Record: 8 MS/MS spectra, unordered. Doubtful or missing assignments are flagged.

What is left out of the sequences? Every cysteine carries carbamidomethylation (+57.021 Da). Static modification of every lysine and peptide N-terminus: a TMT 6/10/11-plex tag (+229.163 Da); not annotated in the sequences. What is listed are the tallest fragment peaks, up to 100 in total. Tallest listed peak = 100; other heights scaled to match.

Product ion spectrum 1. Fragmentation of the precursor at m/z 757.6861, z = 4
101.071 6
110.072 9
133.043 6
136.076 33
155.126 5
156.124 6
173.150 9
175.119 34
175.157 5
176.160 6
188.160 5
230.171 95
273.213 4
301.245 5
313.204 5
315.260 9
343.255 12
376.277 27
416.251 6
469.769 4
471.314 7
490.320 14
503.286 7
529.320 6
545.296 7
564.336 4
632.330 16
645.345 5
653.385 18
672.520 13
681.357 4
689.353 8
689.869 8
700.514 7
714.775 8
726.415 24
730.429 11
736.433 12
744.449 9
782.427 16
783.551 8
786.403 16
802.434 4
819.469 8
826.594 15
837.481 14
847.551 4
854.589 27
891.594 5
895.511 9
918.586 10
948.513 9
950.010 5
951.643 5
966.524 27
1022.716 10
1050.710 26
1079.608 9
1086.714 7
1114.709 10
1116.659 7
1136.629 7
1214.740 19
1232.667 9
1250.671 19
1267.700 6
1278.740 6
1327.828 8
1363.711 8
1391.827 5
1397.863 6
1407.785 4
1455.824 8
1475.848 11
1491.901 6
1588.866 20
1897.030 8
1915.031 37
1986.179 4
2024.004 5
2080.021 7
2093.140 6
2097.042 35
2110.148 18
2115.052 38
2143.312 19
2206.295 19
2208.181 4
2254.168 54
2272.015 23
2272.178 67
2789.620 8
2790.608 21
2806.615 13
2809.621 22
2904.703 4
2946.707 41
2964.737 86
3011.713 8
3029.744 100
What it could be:
1. LKM(+15.99)APVPLDDSNRPASLTKDR, probability 0.90
Chemical formula: C123[13C]12H230N33[15N]3O39S
Theoretical neutral mass: 3026.7155 Da
Cleavages seen: 8 of 20
Precursor neutral mass: 3026.715 Da
Order taken from the database: P5-V6, P7-D9, D10-R13, P14-D20
Peak assignments:
230.171,tag ion
175.119,y1
854.589,b4-CH4SO
1050.710,b6-CH4SO
2790.608,b20-CH4SO M+1
1588.866,y12
2110.148,y17
672.520,a2
343.255,b1
918.586,b4
1114.709,b6
315.260,a1
948.513,y15-H2O^2
2789.620,b20-CH4SO
783.551,b3-CH4SO
1455.824,y11-H2O
1116.659,y8
700.514,b2
1086.714,a6
2093.140,y17-NH3
951.643,b5-CH4SO
847.551,b3

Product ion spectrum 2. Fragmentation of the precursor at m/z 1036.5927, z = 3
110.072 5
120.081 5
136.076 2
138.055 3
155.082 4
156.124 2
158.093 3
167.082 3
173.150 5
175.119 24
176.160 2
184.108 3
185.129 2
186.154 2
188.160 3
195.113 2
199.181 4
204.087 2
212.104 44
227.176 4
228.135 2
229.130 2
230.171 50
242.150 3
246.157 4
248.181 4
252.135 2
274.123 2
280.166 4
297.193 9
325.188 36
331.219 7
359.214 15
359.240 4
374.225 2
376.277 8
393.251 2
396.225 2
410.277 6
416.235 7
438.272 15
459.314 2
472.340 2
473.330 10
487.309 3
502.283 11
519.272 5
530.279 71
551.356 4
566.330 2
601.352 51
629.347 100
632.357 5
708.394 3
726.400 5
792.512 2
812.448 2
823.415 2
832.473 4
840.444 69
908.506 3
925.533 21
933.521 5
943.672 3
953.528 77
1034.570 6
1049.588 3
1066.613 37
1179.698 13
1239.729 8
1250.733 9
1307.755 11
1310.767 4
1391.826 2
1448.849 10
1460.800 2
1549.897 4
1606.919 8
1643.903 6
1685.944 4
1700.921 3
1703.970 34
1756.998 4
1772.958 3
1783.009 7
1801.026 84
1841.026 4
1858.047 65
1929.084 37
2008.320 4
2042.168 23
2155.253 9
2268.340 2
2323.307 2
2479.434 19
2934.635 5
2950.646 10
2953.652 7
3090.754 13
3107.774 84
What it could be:
1. EGNVPNIIIAGPPGTGKTTSILCLAR, probability 0.99
Chemical formula: C131[13C]8H237N35[15N]2O40S
Theoretical neutral mass: 3106.7578 Da
Cleavages seen: 24 of 25
Precursor neutral mass: 3106.756 Da
Order taken from the database: S20-I21
Peak assignments:
629.347,b4
1801.026,y15
3107.774,p
953.528,b7
530.279,b3
840.444,b6
1858.047,y16
601.352,a4
230.171,tag ion
212.104,PN internal
1929.084,y17
1066.613,b8
325.188,PNI internal
1703.970,y14
175.119,y1
2042.168,y18
925.533,a7
2479.434,y22
438.272,PNII internal
359.214,b1
1179.698,b9
1307.755,b11
502.283,a3
1448.849,y11
2155.253,y19
1250.733,b10
1606.919,y13
331.219,a1
1783.009,y15-H2O
416.235,b2
1034.570,y9
726.400,b5
632.357,y5
519.272,y4
933.521,y8
199.181,II-CO internal
832.473,y7
227.176,II internal
1549.897,y12
1841.026,y16-NH3
155.082,GP internal
551.356,PNIII internal
246.157,y2
359.240,y3
708.394,b5-H2O
1049.588,b8-NH3
184.108,PN-CO internal
242.150,IAG internal
158.093,y1-NH3
2268.340,y20
823.415,b6-NH3
1391.826,y10
812.448,a6
185.129,IA internal
252.135,GPP internal
274.123,LC internal
228.135,NI internal
459.314,KT internal
229.130,y2-NH3
195.113,PP internal

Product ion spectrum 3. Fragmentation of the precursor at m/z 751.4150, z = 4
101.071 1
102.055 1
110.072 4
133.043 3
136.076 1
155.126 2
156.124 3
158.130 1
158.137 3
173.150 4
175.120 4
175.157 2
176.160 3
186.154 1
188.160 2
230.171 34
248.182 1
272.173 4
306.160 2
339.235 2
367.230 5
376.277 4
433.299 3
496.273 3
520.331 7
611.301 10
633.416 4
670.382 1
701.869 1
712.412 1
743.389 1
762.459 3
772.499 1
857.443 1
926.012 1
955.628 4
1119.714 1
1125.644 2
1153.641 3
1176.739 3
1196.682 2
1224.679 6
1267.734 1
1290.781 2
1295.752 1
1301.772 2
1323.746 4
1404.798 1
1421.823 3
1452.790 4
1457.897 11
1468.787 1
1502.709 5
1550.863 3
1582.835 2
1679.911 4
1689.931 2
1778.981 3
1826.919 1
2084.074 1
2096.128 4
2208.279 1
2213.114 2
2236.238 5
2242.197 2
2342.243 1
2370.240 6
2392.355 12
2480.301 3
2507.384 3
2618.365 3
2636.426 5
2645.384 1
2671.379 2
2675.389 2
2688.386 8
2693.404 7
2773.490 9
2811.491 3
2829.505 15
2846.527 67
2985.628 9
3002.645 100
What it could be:
1. HEDANKAVEEMNGKEISGK, probability 0.99
Chemical formula: C117[13C]16H220N30[15N]4O41S
Theoretical neutral mass: 3001.6314 Da
Cleavages seen: 16 of 18
Precursor neutral mass: 3001.631 Da
Order taken from the database: A4-K6
Peak assignments:
3002.645,p
230.171,tag ion
2392.355,y16
611.301,b3
520.331,y3
2370.240,b15
1224.679,b7
367.230,b1
2636.426,y18
1679.911,y11
110.072,Imm-H
376.277,y1
1452.790,b9
633.416,y4
1323.746,b8
2507.384,y17
433.299,y2
1176.739,y7
1153.641,b6
496.273,b2
1421.823,y9
762.459,y5
1778.981,y12
1550.863,y10
1196.682,y16^2
1125.644,a6
1290.781,y8
339.235,a1
1119.714,y6
102.055,Imm-E
1295.752,a8
1404.798,y9-NH3
1826.919,b12
2342.243,a15

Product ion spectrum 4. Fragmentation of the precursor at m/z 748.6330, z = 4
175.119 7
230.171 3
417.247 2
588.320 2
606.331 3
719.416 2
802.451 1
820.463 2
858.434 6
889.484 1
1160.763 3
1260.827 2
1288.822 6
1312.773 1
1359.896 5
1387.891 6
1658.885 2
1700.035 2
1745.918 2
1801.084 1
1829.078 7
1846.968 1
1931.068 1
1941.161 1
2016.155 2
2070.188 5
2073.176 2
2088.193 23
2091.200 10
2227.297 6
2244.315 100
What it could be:
1. STTSLTSSSTSGSSDKVYAHQM(+15.99)VR, probability 0.60
2. something unlisted, probability 0.40
Precursor neutral mass: 2990.503 Da
Peak assignments:
175.119,y1
230.171,tag ion
606.331,b4
719.416,b5
1745.918,y14-CH4SO
588.320,b4-H2O
1658.885,y13-CH4SO
820.463,b6
1312.773,y9-CH4SO
1846.968,y15-CH4SO
802.451,b6-H2O
889.484,b7-H2O

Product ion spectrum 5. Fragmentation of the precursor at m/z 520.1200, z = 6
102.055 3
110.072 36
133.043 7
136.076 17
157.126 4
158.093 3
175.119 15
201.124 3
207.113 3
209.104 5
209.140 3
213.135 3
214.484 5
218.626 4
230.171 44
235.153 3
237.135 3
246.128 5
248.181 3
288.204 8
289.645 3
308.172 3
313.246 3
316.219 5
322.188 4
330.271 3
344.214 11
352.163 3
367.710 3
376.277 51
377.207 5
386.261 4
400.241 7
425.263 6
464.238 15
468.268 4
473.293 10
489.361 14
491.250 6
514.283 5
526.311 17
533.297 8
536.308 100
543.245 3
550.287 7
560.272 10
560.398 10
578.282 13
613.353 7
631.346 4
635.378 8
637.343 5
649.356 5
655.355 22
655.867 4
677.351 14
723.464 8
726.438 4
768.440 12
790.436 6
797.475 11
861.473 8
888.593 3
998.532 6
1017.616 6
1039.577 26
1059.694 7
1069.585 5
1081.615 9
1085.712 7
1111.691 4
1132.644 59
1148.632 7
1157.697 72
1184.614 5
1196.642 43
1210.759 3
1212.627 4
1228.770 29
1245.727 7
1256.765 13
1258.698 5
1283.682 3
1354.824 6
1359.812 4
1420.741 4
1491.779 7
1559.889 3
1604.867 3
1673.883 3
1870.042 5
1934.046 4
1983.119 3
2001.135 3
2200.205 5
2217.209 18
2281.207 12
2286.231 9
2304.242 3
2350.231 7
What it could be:
1. NM(+15.99)SVIAHVDHGKSTLTDSLVCK, probability 0.99
Chemical formula: C125[13C]12H230N33[15N]3O41S2
Theoretical neutral mass: 3114.6774 Da
Cleavages seen: 13 of 21
Precursor neutral mass: 3114.676 Da
Order taken from the database: V8-D9, H10-D17
Peak assignments:
536.308,y2
376.277,y1
230.171,tag ion
110.072,Imm-H
2217.209,b17-CH4SO
677.351,b4
578.282,b3
2281.207,b17
797.475,b6-CH4SO
344.214,b1
560.272,b3-H2O
635.378,y3
861.473,b6
1148.632,b9-CH4SO
2350.231,b18-H2O
133.043,Imm-C(cam)
550.287,a3
613.353,b4-CH4SO
491.250,b2
790.436,b5
998.532,b7
649.356,a4
1184.614,b18^2
514.283,b3-CH4SO
316.219,a1
726.438,b5-CH4SO
1212.627,b9
1934.046,b14-H2O
322.188,IAH internal
352.163,HVD internal
308.172,AHV internal
2304.242,b18-CH4SO
2001.135,b15-CH4SO

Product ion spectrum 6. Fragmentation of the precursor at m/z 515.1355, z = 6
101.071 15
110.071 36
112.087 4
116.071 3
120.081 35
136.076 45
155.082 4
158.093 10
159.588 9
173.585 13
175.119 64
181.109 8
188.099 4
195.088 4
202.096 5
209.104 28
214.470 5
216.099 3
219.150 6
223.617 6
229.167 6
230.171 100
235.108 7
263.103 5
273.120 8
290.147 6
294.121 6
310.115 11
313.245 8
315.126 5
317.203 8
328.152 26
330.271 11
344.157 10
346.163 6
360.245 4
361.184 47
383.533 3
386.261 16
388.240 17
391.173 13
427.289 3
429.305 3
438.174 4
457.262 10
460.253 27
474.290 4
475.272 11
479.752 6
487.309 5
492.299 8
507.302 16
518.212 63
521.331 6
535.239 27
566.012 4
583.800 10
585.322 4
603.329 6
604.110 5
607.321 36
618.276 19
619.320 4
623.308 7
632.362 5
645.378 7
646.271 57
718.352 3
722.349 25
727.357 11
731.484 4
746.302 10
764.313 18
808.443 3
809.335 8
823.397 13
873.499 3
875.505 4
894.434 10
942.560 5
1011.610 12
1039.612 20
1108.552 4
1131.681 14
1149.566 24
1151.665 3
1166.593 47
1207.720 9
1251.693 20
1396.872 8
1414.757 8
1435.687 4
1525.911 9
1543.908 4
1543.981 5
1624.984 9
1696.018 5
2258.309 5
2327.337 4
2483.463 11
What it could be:
1. SASQAGSKSQAVEKPPSEKPR, probability 0.99
Chemical formula: C122[13C]16H233N33[15N]4O41
Theoretical neutral mass: 3084.7703 Da
Cleavages seen: 11 of 20
Precursor neutral mass: 3084.769 Da
Order taken from the database: A5-Q10, P16-P20
Peak assignments:
230.171,tag ion
175.119,y1
1039.612,y7
388.240,b2
101.071,Imm-Q
2483.463,y17
475.272,b3
457.262,b3-H2O
158.093,y1-NH3
1525.911,y9
1624.984,y10
1396.872,y8
317.203,b1
603.329,b4
1696.018,y11
942.560,y6
566.012,y11^3
112.087,Imm-R-NH3
360.245,a2
585.322,b4-H2O

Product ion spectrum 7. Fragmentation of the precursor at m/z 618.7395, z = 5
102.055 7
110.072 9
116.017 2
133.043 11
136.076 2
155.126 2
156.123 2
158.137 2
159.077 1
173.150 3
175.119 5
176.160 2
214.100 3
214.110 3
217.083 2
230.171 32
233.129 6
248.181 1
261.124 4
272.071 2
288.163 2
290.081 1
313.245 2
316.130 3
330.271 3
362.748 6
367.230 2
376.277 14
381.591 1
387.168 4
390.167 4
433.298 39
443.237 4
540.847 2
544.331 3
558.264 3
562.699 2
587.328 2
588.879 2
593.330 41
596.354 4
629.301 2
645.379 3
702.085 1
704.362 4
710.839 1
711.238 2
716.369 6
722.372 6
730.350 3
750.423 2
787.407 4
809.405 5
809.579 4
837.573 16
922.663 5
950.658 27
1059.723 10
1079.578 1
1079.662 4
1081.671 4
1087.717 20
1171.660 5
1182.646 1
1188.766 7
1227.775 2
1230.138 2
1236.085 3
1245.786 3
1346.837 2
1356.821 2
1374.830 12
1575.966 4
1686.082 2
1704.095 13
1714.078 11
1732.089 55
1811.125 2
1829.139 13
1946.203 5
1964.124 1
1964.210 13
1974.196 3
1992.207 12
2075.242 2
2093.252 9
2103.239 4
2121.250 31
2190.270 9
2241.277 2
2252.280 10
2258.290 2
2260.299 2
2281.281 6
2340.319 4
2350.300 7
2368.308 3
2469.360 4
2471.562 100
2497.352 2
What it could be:
1. HKIIHTGEKPYECSECGK, probability 0.99
Chemical formula: C124[13C]16H225N31[15N]4O38S2
Theoretical neutral mass: 3088.6609 Da
Cleavages seen: 17 of 17
Precursor neutral mass: 3088.661 Da
Order taken from the database: none
Peak assignments:
1732.089,b9
593.330,y3
433.298,y2
230.171,tag ion
2121.250,b12
950.658,b4
1087.717,b5
837.573,b3
376.277,y1
1964.210,a11
1829.139,b10
1704.095,a9
1374.830,b8
1992.207,b11
1714.078,b9-H2O
133.043,Imm-C(cam)
1059.723,a5
2093.252,a12
110.072,Imm-H
102.055,Imm-E
1188.766,b6
2350.300,b14-H2O
722.372,y4
233.129,PY-CO internal
362.748,b2^2
2281.281,b13
809.405,y5
922.663,a4
704.362,y4-H2O
261.124,PY internal
2469.360,a15
2340.319,a14
2103.239,b12-H2O
809.579,a3
390.167,PYE internal
645.379,TGEK internal
2368.308,b14
1245.786,b7
1974.196,b11-H2O
544.331,GEK internal
136.076,Imm-Y
217.083,SE internal
2497.352,b15
1346.837,a8
1356.821,b8-H2O
1227.775,b7-H2O
272.071,EC-H2O internal
1811.125,b10-H2O
367.230,b1
290.081,EC internal
159.077,TG internal

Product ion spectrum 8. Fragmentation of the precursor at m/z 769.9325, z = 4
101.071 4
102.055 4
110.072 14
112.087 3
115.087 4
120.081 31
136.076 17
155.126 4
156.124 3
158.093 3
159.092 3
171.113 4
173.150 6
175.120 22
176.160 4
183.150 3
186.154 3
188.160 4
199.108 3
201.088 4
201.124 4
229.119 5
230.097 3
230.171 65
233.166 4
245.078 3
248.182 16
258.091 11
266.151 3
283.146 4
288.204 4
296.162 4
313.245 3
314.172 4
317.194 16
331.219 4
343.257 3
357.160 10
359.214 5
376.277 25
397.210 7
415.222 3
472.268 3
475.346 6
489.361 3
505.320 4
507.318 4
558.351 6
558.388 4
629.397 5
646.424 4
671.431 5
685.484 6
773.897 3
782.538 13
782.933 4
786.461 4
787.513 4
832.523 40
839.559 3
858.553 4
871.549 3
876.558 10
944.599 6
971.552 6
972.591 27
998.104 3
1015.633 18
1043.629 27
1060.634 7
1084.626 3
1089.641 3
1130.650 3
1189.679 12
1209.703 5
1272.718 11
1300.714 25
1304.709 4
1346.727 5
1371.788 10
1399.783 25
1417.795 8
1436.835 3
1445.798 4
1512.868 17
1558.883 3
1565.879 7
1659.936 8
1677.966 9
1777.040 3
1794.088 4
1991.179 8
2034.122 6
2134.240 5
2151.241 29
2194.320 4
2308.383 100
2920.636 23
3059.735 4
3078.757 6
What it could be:
1. EAKANAPCVIFIDELDSVGGKR, probability 0.99
Chemical formula: C127[13C]12H229N32[15N]3O40S
Theoretical neutral mass: 3075.6995 Da
Cleavages seen: 15 of 21
Precursor neutral mass: 3075.701 Da
Order taken from the database: A2-K3, P7-C8, L15-D16, S17-V18, G19-K21
Peak assignments:
230.171,tag ion
832.523,y6
120.081,Imm-F
972.591,b5
1043.629,b6
1399.783,b9
1300.714,b8
175.120,y1
1015.633,a6
1512.868,b10
1189.679,y9
1272.718,a8
357.160,PCV internal
1371.788,a9
1417.795,y11
1659.936,b11
1060.634,y8
944.599,a5
359.214,b1
629.397,y4-NH3
1304.709,y10
102.055,Imm-E
782.933,y12^2
787.513,b3
858.553,b4
646.424,y4
331.219,a1
415.222,LDSV internal
158.093,y1-NH3
112.087,Imm-R-NH3

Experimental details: The material is from Homo sapiens. Cleaved with trypsin. The experiment used Q Exactive HF-X as its mass spectrometer. These are deconvoluted peaks, so an ion of higher charge, the precursor included, can appear at its 1+ m/z.